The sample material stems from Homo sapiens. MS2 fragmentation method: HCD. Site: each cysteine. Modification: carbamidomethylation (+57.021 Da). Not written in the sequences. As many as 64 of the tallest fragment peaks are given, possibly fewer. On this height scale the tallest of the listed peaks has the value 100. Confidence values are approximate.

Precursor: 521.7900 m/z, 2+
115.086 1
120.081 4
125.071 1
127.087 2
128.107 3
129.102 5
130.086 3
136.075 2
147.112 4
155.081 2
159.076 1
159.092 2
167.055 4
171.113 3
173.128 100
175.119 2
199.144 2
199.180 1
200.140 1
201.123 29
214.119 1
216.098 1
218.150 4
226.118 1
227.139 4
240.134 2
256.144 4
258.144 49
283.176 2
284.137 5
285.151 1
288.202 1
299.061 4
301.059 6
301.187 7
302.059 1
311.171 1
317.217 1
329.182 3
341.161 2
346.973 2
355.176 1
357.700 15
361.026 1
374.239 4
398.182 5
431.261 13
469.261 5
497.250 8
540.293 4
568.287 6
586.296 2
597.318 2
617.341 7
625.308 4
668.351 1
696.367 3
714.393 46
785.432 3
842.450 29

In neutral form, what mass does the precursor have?
First m/z − 1.00728, then × 2: 1041.565 Da.

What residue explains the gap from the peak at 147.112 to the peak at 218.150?
Spacing 71.038 -> alanine (A), residue mass 71.037.

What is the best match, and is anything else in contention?
1) SLGAPWGGVAK (prob. 99%)

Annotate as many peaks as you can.
y1: 147.112
y2: 218.150
y3: 317.217
y4: 374.239
y5: 431.261
y6: 617.341
y7: 714.393
y7^2+: 357.700
y8: 785.432
y9: 842.450
b2: 201.123
b3: 258.144
b4: 329.182
y1-18: 129.102
y1-17: 130.086
y2-18: 200.140
b3-18: 240.134
b4-18: 311.171
a2: 173.128
a4: 301.187
internal LG: 171.113
internal GGV: 214.119
internal GAP: 226.118
internal PW-28: 256.144
internal PW: 284.137
internal PWG: 341.161
internal APW: 355.176
internal PWGG: 398.182
internal PWGGV: 497.250
internal PWGGVA: 568.287
immonium W: 159.092

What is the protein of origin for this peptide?
Lysosomal phospholipase A and acyltransferase (PLA2G15, Q8NCC3), residues 225 to 235.